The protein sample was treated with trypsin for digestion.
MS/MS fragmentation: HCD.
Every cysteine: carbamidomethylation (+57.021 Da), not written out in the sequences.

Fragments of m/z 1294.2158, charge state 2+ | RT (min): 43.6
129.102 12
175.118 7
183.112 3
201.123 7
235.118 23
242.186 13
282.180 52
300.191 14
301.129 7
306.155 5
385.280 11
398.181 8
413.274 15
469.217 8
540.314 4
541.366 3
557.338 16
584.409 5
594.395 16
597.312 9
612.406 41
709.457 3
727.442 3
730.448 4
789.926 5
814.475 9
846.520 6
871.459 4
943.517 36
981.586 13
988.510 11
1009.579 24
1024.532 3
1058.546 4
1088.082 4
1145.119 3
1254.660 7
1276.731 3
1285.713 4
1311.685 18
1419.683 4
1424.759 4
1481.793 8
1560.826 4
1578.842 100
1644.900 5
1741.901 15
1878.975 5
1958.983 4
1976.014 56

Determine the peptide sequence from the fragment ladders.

The precursor ion (m/z 1294.2158, charge 2+) has a neutral mass of 2586.417 Da.

From a start of water plus a proton (19.018), the y ions read from the C-terminal end:
y1 175.118: +156.100 = R
y ion 557.338: +382.220 = a gap, left open
y ion 727.442: +170.104 = a gap consistent with A + V, or G + L/I
y ion 814.475: +87.033 = S
y ion 943.517: +129.042 = E
y ion 1058.546: +115.029 = D
y ion 1254.660: +196.114 = a gap consistent with P + V
y ion 1311.685: +57.025 = G
y ion 1424.759: +113.074 = L/I
y ion 1481.793: +57.034 = G
y ion 1578.842: +97.049 = P
y ion 1741.901: +163.059 = Y
y ion 1878.975: +137.074 = H
y ion 1976.014: +97.039 = P
Intact peptide (MH+) less the final y ion: 611.41 = a gap, left open

b ladder, starting at 1.007 for a proton, read from the N-terminus:
b2 201.123: +200.116 = a gap consistent with L/I + S, or T + V
b3 300.191: +99.068 = V
b4 413.274: +113.083 = L/I
b5 541.366: +128.092 = K
b6 612.406: +71.040 = A
b7 709.457: +97.051 = P
b8 846.520: +137.063 = H
b9 1009.579: +163.059 = Y
b ion 1276.731: +267.152 = a gap, left open
b ion 1644.900: +368.169 = a gap, left open

So far the sequence reads [200.116]VLKAPHYPGLG[196.114]DES[170.104][382.220]R, with masses in place of the unread parts. I and L are not distinguished.

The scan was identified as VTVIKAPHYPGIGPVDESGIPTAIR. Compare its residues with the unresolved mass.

VT weighs 200.116, for the gap of 200.116.
PV weighs 196.121, for the gap of 196.114.
GI weighs 170.106, for the gap of 170.104.
PTAI weighs 382.222, for the gap of 382.220.
Whole peptide: calculated 2586.417 Da, measured 2586.417.

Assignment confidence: 99%
Annotation: y16 = 1578.842 | y19 = 1976.014 | b3-H2O = 282.180 | b6 = 612.406 | y9 = 943.517 | b9 = 1009.579 | int PH = 235.118 | y13 = 1311.685 | y5 = 557.338 | b6-H2O = 594.395 | y17 = 1741.901 | b4 = 413.274 | b3 = 300.191 | int IK = 242.186 | a9 = 981.586 | a4 = 385.280 | y19++ = 988.510 | y8 = 814.475 | int PHY = 398.181 | y15 = 1481.793 | int APHY = 469.217 | y12 = 1254.660 | b2 = 201.123 | int HY = 301.129 | y1 = 175.118 | b8 = 846.520 | y18 = 1878.975 | int APH = 306.155 | b16 = 1644.900 | a6 = 584.409 | y16++ = 789.926 | y17++ = 871.459 | y21++ = 1088.082 | y10 = 1058.546 | y16-H2O = 1560.826 | y14 = 1424.759 | y5-NH3 = 540.314 | y19-NH3 = 1958.983 | b7 = 709.457 | b5 = 541.366 | b2-H2O = 183.112 | y7 = 727.442 | b12 = 1276.731